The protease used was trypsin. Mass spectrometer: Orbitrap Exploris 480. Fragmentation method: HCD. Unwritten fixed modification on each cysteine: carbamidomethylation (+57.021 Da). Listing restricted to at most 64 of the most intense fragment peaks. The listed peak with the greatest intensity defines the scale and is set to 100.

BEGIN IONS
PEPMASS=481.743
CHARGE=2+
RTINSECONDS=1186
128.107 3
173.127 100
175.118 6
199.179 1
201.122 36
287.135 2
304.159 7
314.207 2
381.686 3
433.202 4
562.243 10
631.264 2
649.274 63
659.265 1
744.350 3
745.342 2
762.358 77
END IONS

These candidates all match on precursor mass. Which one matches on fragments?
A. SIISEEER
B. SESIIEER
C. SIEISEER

A - SIISEEER.

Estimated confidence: confident
Assigned peaks: a2 173.127 | y6 762.358 | y5 649.274 | b2 201.122 | y4 562.243 | y2 304.159 | y1 175.118 | y3 433.202 | y6++ 381.686 | y6-H2O 744.350 | b3 314.207 | y5-H2O 631.264 | y2-NH3 287.135